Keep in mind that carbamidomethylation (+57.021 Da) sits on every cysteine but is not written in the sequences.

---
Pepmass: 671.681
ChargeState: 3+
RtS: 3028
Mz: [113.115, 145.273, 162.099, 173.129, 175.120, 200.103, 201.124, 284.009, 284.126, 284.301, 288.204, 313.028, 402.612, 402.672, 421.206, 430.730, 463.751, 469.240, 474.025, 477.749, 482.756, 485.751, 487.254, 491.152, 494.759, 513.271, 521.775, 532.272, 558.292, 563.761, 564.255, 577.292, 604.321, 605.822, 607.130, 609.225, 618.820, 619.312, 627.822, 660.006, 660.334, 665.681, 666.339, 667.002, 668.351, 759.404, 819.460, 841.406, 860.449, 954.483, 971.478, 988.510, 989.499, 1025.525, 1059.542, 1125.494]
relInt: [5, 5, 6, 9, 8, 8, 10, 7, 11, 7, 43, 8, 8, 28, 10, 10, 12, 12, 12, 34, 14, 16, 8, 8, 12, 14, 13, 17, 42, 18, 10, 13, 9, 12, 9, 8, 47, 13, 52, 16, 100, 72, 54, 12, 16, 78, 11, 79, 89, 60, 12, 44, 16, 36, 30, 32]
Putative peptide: KSSSPAPADIAQTVQEDLR (confident)
Monoisotopic mass: 2012.0174 Da | Explained intensity: 75% | Source protein: Ras GTPase-activating protein-binding protein 1 (G3BP1, Q13283) | Protein positions: 229-247 | Protein's organism: Homo sapiens | Neutral mass: 2012.021 Da | Residues whose order the peaks leave open: K1-P5, P7-D9, E16-D17
Fragment matches: 173.129 -> int TV-CO, 175.120 -> y1, 200.103 -> int AQ, 201.124 -> int TV, 284.126 -> int PAD, 288.204 -> y2, 421.206 -> b9++, 430.730 -> y7++, 469.240 -> b5-H2O, 477.749 -> b10++, 485.751 -> y8-H2O++, 487.254 -> b5, 494.759 -> y8++, 513.271 -> b11++, 532.272 -> y4, 558.292 -> b6, 577.292 -> b12++, 618.820 -> b13-H2O++, 619.312 -> b13-NH3++, 627.822 -> b13++, 660.334 -> y5, 665.681 -> prec-H2O+++, 668.351 -> b14-H2O++, 759.404 -> y6, 841.406 -> b9, 860.449 -> y7, 954.483 -> b10, 971.478 -> y8-NH3, 988.510 -> y8, 1025.525 -> b11, 1059.542 -> y9

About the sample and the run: This one is from Homo sapiens. Fragmentation = HCD.